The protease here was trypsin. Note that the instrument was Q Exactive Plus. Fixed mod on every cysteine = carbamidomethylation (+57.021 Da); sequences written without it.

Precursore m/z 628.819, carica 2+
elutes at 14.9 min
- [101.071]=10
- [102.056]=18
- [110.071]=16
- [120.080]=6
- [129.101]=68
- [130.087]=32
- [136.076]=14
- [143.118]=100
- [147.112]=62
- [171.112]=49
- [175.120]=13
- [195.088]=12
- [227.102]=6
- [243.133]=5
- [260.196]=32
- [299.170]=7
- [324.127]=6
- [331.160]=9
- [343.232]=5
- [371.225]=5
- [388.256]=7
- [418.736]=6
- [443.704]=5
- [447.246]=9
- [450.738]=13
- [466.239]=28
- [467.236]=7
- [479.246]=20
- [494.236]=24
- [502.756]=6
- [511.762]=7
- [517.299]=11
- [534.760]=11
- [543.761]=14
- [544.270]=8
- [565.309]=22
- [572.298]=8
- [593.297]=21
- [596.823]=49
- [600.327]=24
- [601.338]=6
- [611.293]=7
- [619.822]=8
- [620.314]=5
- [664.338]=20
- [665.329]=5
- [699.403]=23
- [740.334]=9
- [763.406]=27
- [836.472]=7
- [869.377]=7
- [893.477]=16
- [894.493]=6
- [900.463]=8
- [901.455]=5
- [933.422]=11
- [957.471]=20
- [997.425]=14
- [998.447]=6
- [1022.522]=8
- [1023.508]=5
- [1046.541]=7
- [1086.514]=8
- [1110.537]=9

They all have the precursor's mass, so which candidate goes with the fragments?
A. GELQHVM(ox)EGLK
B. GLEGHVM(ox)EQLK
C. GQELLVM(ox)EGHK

GLEGHVM(ox)EQLK (B). How many b and y ions match? 8 for A, 19 for B and 2 for C.

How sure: 99%
Fragment assignments: 147.112 (y1) | 260.196 (y2) | 388.256 (y3) | 517.299 (y4) | 664.338 (y5) | 763.406 (y6) | 900.463 (y7) | 450.738 (y7²⁺) | 957.471 (y8) | 479.246 (y8²⁺) | 1086.514 (y9) | 543.761 (y9²⁺) | 171.112 (b2) | 494.236 (b5) | 593.297 (b6) | 740.334 (b7) | 869.377 (b8) | 997.425 (b9) | 1110.537 (b10) | 129.101 (y1-H2O) | 130.087 (y1-NH3) | 371.225 (y3-NH3) | 699.403 (y6-CH4SO) | 418.736 (y7-CH4SO²⁺) | 893.477 (y8-CH4SO) | 447.246 (y8-CH4SO²⁺) | 1022.522 (y9-CH4SO) | 534.760 (y9-H2O²⁺) | 143.118 (a2) | 466.239 (a5) | 565.309 (a6) | 596.823 (precursor-CH4SO²⁺) | 619.822 (precursor-H2O²⁺) | 620.314 (precursor-NH3²⁺) | 195.088 (int GH) | 243.133 (int LE) | 324.127 (int EGH) | 101.071 (immonium Q) | 102.056 (immonium E) | 110.071 (immonium H)